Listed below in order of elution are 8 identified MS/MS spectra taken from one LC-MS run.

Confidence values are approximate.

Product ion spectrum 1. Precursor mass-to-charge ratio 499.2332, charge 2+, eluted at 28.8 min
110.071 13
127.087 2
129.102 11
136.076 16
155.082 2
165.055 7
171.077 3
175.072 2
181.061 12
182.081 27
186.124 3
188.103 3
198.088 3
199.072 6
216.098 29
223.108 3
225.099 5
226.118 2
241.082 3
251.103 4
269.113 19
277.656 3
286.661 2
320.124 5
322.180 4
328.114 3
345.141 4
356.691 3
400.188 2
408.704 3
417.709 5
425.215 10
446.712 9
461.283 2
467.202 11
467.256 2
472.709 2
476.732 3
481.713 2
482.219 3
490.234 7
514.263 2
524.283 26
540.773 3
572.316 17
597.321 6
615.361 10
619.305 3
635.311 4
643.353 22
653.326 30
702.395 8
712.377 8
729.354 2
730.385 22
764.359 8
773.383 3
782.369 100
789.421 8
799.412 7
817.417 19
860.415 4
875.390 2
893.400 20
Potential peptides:
1. SQEEVRSY	high
What each peak is:
- imm Y, 136.08
- y1+, 182.08
- a2+, 188.10
- b2-H2O+, 198.09
- b2-NH3+, 199.07
- b2+, 216.10
- y2-H2O+, 251.10
- y2+, 269.11
- b3-NH3+, 328.11
- b3+, 345.14
- b7-NH3++, 400.19
- y3+, 425.22
- y7-H2O++, 446.71
- internal EEVR, 514.26
- y4+, 524.28
- y5-H2O+, 635.31
- y5+, 653.33
- b6+, 729.35
- y6-H2O+, 764.36
- y6+, 782.37
- y7-NH3+, 893.40

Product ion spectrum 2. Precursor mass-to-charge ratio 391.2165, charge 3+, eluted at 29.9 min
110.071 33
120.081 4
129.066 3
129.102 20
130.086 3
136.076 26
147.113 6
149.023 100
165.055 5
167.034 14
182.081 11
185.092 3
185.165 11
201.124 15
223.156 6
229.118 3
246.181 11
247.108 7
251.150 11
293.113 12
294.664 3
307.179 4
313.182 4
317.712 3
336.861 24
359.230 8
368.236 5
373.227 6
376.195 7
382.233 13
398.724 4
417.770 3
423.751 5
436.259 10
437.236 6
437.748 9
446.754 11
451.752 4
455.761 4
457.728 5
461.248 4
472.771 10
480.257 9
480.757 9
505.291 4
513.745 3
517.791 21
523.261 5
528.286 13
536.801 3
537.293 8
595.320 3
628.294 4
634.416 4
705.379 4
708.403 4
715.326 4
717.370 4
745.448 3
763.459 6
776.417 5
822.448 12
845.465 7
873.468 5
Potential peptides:
1. HIRELNRAY	high
What each peak is:
- imm H, 110.07
- imm Y, 136.08
- y1+, 182.08
- a2+, 223.16
- b2+, 251.15
- b7-NH3++, 451.75
- y7++, 461.25
- y8++, 517.79
- y4+, 523.26

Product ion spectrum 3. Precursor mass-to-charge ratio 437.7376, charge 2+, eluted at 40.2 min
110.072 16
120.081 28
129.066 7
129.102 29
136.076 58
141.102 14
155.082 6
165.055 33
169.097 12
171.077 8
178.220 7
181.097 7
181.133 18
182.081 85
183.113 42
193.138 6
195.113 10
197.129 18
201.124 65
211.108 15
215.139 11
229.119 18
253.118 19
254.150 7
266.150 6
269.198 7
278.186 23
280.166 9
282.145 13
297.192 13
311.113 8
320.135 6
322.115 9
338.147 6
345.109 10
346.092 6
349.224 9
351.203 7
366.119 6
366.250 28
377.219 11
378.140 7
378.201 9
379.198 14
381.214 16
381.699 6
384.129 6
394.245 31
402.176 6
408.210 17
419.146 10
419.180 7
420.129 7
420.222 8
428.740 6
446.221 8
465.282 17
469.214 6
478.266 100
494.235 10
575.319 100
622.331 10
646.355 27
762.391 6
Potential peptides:
1. EVAPPKAY	high
What each peak is:
- imm Y, 136.08
- internal AP-CO, 141.10
- internal AP, 169.10
- y1+, 182.08
- internal PP, 195.11
- a2+, 201.12
- b2-H2O+, 211.11
- b2+, 229.12
- y2+, 253.12
- internal APP, 266.15
- b3-H2O+, 282.15
- internal PKA, 297.19
- b4-H2O+, 379.20
- y3+, 381.21
- internal APPK, 394.25
- y4+, 478.27
- y5+, 575.32
- y6+, 646.36

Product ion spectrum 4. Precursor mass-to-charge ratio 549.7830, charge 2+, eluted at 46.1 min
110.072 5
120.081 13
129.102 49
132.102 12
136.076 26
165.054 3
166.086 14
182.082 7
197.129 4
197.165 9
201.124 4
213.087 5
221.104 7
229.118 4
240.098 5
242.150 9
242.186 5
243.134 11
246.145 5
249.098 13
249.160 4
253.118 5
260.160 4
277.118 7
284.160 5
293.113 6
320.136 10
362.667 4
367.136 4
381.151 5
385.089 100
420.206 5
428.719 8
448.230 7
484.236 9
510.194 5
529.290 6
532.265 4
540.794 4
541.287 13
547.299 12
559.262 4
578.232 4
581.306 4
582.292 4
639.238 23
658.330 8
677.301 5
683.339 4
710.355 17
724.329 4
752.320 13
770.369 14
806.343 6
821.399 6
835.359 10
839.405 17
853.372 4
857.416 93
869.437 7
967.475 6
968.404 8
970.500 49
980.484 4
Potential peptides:
1. [-17.0265]-QHAKVYEQL	high
What each peak is:
- imm H, 110.07
- y1+, 132.10
- imm Y, 136.08
- a2+, 221.10
- y2-H2O+, 242.15
- y2-NH3+, 243.13
- b2+, 249.10
- y2+, 260.16
- b3+, 320.14
- b7++, 420.21
- b4+, 448.23
- b8++, 484.24
- b5-H2O+, 529.29
- b5+, 547.30
- b7-H2O+, 821.40
- b7+, 839.41
- y8-NH3+, 970.50
Likely interfering peptide: NHDPNVEEF, charge 2, m/z 550.74; its peaks: y1+ 166.09, b3+ 367.14, b5+ 578.23, b6+ 677.30, b7+ 806.34

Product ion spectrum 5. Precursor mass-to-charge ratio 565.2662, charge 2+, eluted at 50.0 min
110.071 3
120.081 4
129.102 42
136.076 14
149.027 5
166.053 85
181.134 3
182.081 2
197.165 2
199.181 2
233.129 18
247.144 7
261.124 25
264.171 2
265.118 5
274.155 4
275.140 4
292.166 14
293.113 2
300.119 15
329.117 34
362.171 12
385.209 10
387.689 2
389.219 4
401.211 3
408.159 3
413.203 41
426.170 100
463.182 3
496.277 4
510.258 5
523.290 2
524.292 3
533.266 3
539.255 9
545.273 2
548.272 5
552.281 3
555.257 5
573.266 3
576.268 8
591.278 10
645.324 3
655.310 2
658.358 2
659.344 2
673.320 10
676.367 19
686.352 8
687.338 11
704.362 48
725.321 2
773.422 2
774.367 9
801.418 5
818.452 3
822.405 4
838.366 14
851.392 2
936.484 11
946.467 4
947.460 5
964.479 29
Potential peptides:
1. KYPSDLPYM[+15.9949]	high
What each peak is:
- imm Y, 136.08
- y1+, 166.05
- internal YP-CO, 233.13
- internal YP, 261.12
- a2+, 264.17
- y2-CH4SO+, 265.12
- b2-H2O+, 274.16
- b2-NH3+, 275.14
- b2+, 292.17
- internal PSD, 300.12
- y2+, 329.12
- y3-CH4SO+, 362.17
- b3+, 389.22
- b7++, 401.21
- y3-H2O+, 408.16
- internal PSDL, 413.20
- y3+, 426.17
- internal YPSD, 463.18
- internal PSDLP, 510.26
- p-CH4SO++, 533.27
- y4+, 539.26
- b5-H2O+, 573.27
- b5+, 591.28
- internal PSDLPY, 673.32
- a6+, 676.37
- b6-H2O+, 686.35
- b6-NH3+, 687.34
- b6+, 704.36
- a7+, 773.42
- y7-CH4SO+, 774.37
- b7+, 801.42
- y7+, 838.37
- a8+, 936.48
- b8-H2O+, 946.47
- b8-NH3+, 947.46
- b8+, 964.48

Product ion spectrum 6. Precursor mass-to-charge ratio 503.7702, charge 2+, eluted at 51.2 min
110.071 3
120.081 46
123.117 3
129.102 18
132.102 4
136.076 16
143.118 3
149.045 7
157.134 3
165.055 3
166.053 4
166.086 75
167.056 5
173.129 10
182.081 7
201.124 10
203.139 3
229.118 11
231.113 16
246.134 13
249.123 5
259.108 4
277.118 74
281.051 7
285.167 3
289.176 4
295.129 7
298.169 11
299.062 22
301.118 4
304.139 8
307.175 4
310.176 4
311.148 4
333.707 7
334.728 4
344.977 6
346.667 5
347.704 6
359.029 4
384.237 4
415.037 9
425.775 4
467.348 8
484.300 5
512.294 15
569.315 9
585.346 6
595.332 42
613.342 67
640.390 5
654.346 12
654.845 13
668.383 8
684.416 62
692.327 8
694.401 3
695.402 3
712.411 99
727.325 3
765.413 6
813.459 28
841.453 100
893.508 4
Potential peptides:
1. RQVGATVEF	high
What each peak is:
- imm F, 120.08
- y1+, 166.09
- internal TV-CO, 173.13
- internal TV, 201.12
- internal VE, 229.12
- y2-H2O+, 277.12
- b2+, 285.17
- y2+, 295.13
- b6-H2O++, 298.17
- b6++, 307.18
- b7-H2O++, 347.70
- b3+, 384.24
- a5+, 484.30
- b5+, 512.29
- a6+, 585.35
- b6-H2O+, 595.33
- b6+, 613.34
- a7+, 684.42
- b7-H2O+, 694.40
- b7+, 712.41
- a8+, 813.46
- b8+, 841.45

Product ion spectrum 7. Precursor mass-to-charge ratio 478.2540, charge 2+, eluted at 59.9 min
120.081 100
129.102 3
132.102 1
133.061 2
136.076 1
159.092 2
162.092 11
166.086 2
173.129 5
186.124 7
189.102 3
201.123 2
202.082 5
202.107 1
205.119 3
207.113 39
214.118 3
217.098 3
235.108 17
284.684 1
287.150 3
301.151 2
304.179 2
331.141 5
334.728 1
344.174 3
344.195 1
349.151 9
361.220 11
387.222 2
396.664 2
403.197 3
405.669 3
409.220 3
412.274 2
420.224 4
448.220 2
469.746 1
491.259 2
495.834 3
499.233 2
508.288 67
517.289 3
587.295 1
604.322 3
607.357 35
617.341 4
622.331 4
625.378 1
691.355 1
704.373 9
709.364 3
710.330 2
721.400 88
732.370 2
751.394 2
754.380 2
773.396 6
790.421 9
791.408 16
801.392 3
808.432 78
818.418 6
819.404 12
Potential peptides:
1. FSNVFRSV	high
What each peak is:
- imm F, 120.08
- internal NV-CO, 186.12
- internal SN, 202.08
- y2+, 205.12
- a2+, 207.11
- internal NV, 214.12
- b2-H2O+, 217.10
- b2+, 235.11
- internal SNV, 301.15
- y5++, 304.18
- b3-H2O+, 331.14
- y3-NH3+, 344.20
- b3+, 349.15
- y3+, 361.22
- a4+, 420.22
- b4+, 448.22
- p-NH3++, 469.75
- y4-NH3+, 491.26
- y4+, 508.29
- internal NVFR, 517.29
- y5+, 607.36
- y6-NH3+, 704.37
- y6+, 721.40
- b6+, 751.39
- y7-H2O+, 790.42
- y7-NH3+, 791.41
- y7+, 808.43

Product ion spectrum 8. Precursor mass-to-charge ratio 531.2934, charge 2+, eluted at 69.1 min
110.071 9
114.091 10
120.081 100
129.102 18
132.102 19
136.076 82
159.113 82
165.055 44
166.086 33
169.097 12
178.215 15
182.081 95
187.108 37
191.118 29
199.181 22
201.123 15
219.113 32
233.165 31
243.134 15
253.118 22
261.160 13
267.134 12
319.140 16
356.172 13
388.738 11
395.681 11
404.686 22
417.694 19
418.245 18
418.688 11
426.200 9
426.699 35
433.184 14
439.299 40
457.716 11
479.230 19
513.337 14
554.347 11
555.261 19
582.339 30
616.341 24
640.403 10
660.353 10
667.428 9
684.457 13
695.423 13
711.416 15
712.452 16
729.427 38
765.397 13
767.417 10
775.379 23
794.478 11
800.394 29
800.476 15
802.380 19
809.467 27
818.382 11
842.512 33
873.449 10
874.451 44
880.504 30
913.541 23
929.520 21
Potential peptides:
1. LLAHFINAY	high
What each peak is:
- imm H, 110.07
- imm F, 120.08
- imm Y, 136.08
- y1+, 182.08
- a2+, 199.18
- y2+, 253.12
- internal AHF, 356.17
- a5+, 554.35
- b5+, 582.34
- a6+, 667.43
- b6+, 695.42
- b7+, 809.47
- y7-NH3+, 818.38
- b8+, 880.50

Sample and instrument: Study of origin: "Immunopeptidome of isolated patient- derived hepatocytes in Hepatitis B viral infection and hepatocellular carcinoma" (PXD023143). Sample source (organism): Homo sapiens. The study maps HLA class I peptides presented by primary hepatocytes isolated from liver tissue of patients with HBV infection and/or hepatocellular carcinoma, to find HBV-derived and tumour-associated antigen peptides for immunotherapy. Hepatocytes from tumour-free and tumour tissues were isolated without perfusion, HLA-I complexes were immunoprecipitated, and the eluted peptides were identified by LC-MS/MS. Sample conditions: extract: HLA-I bound peptides (immunoprecipitation). Sample preparation did not include digestion with a protease. Tandem mass spectra were obtained on Orbitrap Fusion Lumos by means of HCD fragmentation.